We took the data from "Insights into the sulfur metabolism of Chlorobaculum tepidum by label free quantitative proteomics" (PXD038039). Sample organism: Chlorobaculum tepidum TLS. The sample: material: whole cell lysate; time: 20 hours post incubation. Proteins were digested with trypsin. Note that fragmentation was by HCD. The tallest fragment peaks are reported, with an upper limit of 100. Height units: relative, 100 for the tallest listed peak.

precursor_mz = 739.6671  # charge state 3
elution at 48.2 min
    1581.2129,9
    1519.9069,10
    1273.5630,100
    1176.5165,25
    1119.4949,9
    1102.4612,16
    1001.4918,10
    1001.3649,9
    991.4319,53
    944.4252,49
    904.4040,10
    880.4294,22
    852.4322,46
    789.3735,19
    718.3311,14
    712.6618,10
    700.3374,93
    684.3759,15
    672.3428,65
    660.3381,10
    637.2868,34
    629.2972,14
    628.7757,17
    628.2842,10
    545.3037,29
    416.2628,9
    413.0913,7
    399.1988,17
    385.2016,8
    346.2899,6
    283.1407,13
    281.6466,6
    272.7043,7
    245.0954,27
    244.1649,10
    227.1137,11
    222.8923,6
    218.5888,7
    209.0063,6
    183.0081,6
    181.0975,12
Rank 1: SRPSGGSAPM(ox)PGQSDEDEQIR
Conf.: 99%
Precursor mass error: +1.4 ppm
Share of listed intensity explained: 78%
Order not fixed by the main ion series: S1-S7, Q19-R21
Fragment assignments:
227.11,b2-NH3
245.10,internal PM(ox)
283.14,internal PGQ
399.20,b9²⁺
416.26,y3
545.30,y4
628.28,y11-H2O²⁺
628.78,y11-NH3²⁺
629.30,b7
637.29,y11²⁺
660.34,y5
672.34,a8
700.34,b8
718.33,p-CH4SO³⁺
789.37,y6
880.43,b10-CH4SO
904.40,y7
944.43,b10
991.43,y8
1102.46,y9-NH3
1119.49,y9
1176.52,y10
1273.56,y11